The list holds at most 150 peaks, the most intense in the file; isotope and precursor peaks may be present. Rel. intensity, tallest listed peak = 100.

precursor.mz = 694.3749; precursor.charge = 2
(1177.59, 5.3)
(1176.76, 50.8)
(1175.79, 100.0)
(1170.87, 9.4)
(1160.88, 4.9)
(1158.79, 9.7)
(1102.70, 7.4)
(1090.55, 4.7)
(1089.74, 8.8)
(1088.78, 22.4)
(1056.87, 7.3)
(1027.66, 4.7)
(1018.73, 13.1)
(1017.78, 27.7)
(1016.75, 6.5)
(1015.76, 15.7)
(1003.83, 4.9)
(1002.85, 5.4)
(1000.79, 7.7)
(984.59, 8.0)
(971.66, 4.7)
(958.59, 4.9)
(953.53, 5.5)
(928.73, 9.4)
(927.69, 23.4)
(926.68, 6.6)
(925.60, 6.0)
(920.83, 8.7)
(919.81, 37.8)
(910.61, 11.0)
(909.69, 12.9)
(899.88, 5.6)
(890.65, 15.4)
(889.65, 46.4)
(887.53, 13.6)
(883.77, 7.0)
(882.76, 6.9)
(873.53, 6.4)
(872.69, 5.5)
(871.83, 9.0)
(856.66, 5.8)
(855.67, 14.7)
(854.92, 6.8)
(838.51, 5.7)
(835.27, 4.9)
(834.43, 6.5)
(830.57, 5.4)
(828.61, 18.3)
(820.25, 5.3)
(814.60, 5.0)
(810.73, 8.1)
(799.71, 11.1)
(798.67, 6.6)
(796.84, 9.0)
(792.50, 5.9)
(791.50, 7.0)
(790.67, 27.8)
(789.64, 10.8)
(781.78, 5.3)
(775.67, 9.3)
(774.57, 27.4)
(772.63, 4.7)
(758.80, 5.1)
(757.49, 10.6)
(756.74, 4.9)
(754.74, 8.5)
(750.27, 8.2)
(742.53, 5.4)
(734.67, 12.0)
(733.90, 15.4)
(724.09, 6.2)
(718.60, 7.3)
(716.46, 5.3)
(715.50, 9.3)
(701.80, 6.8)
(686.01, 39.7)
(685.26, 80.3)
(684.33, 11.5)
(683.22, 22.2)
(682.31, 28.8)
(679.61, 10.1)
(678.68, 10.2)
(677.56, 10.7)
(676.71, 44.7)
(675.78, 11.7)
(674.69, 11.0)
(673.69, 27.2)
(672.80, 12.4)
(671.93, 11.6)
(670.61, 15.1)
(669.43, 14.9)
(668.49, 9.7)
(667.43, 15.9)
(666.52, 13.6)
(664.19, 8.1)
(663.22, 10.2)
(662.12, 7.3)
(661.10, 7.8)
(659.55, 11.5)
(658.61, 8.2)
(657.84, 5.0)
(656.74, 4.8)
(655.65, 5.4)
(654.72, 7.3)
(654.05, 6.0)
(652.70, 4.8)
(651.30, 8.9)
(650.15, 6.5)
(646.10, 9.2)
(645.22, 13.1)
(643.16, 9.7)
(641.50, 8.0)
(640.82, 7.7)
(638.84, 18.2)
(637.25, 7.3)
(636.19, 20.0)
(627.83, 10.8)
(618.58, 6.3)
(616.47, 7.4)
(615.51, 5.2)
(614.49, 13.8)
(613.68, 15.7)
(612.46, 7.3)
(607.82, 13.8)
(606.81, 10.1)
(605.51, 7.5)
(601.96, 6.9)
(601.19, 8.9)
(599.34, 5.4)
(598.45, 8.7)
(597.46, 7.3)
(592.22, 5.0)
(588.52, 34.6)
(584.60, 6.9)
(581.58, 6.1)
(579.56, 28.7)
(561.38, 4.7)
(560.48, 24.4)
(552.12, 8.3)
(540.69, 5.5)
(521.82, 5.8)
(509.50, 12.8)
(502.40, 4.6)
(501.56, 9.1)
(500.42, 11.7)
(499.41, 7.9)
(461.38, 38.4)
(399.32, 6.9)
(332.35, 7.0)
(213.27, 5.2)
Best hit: VISAQDTLVENAK - 0.99
Formula: C59H102N16O22
Monoisotopic mass: 1386.7355 Da
Share of listed intensity explained: 36%
Order taken from the database: N11-K13
Labelled peaks: y3 (332.35), y4 (461.38), y5 (560.48), y6 (673.69), y7 (774.57), y8 (889.65), y9 (1017.78), y9++ (509.50), y10 (1088.78), y11 (1175.79), y11++ (588.52), y12++ (645.22), b2 (213.27), b5 (499.41), b7 (715.50), b8 (828.61), b9 (927.69), b6-NH3 (597.46), b9-H2O (909.69), parent-H2O++ (685.26), y5 isotope (561.38), y6 isotope (674.69), b7 isotope (716.46), y7 isotope (775.67), y8 isotope (890.65), b9 isotope (928.73), y9 isotope (1018.73), y10 isotope (1089.74), y11 isotope (1176.76)

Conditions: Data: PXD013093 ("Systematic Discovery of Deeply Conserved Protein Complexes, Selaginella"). The biological source of the sample is Selaginella moellendorffii. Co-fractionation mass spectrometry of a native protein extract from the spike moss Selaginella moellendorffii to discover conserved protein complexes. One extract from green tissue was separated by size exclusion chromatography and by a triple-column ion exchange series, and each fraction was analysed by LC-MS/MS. Experimental condition: run type: fraction series; material: green tissue; extract: native protein extract, size exclusion chromatography; fraction: SEC fraction 04. The protease here was trypsin. Recorded on Orbitrap Fusion Lumos. Fragments were measured at unit resolution, so match them within 0.5 m/z.